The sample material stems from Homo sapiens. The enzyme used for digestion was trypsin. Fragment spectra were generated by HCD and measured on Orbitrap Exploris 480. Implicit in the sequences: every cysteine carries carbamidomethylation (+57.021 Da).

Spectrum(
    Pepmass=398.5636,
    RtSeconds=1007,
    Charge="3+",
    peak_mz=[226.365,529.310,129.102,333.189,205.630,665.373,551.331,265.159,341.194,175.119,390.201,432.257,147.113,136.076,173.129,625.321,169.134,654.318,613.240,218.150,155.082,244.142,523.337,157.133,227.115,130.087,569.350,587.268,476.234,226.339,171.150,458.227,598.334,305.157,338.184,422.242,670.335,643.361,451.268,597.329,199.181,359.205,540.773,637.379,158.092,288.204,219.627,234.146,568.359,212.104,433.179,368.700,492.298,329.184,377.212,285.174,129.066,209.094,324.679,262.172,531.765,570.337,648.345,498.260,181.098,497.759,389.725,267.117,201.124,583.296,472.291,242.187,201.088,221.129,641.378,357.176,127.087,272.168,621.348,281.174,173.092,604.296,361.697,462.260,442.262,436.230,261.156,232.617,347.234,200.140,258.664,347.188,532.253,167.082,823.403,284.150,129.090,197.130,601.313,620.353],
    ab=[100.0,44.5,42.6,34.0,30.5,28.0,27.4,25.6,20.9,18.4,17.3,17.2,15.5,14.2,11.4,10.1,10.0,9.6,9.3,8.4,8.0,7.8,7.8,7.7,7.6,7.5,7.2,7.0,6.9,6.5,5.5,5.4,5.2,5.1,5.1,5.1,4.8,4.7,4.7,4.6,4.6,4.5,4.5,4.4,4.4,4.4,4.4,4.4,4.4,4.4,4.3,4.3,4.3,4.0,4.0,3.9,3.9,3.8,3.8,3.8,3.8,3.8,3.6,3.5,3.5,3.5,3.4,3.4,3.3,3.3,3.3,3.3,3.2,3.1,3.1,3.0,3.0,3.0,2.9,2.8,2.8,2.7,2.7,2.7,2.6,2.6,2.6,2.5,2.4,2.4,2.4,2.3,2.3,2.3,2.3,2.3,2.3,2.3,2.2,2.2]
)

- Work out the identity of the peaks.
  175.119,y1
333.189,y3
432.257,y4
529.310,y5
265.159,y5++
244.142,b2
341.194,b3
219.627,b4++
551.331,b5
665.373,b6
158.092,y1-NH3
227.115,b2-NH3
648.345,b6-NH3
324.679,b6-NH3++
422.242,b8-H2O++
523.337,a5
637.379,a6

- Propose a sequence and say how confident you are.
  SRPPLNPVSAR
Confidence: 99%